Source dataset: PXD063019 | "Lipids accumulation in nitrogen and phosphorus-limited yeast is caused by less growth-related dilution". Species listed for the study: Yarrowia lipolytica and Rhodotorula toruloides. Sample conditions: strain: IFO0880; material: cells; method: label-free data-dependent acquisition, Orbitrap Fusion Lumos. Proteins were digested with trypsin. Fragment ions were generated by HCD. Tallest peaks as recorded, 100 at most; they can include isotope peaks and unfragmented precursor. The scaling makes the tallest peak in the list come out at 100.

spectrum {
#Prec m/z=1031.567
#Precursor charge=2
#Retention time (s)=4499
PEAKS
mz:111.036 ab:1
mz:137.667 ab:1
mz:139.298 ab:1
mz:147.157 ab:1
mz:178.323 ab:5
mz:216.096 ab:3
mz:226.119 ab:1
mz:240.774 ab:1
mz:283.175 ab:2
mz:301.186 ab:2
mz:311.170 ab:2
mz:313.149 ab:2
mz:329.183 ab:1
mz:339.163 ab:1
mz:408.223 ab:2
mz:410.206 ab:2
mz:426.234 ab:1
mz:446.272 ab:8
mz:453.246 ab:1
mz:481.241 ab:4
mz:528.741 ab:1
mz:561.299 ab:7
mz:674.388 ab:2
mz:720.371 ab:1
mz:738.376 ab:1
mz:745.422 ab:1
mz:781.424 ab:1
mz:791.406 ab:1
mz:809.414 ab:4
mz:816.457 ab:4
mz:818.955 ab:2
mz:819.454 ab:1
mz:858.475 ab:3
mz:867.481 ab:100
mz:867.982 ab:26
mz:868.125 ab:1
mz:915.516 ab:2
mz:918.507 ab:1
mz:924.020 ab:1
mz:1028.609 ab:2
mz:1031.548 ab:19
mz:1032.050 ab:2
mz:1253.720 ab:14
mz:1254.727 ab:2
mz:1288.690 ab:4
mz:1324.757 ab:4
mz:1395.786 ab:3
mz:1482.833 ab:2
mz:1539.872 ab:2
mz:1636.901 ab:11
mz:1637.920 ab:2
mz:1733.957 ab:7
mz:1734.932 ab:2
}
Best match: AGSLPPGSAAPQLVAAIN(deam)GLTR
Conf.: 0.99
Not ruled out: nothing close
PTMs: deamidation on N18
Elemental formula: C90H152N26O29
Theoretical neutral mass: 2061.1219 Da
Matched intensity: 83%
Bonds covered: 13 of 21
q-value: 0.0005
Precursor neutral mass: 2061.119 Da
Labelled peaks: b3 = 216.096; internal PQ = 226.119; a4 = 301.186; b4-H2O = 311.170; internal PGSA = 313.149; b4 = 329.183; b5-H2O = 408.223; internal PPGSA = 410.206; b5 = 426.234; y4 = 446.272; internal PPGSAA = 481.241; y5 = 561.299; y6 = 674.388; b9-H2O = 720.371; b9 = 738.376; y7 = 745.422; a10 = 781.424; b10-H2O = 791.406; b10 = 809.414; y8 = 816.457; y17++ = 818.955; y17++ iso1 = 819.454; y18-H2O++ = 858.475; y18++ = 867.481; y18++ iso1 = 867.982; y19++ = 924.020; y10 = 1028.609; y12 = 1253.720; y12 iso1 = 1254.727; y13 = 1324.757; y14 = 1395.786; y15 = 1482.833; y17 = 1636.901; y18 = 1733.957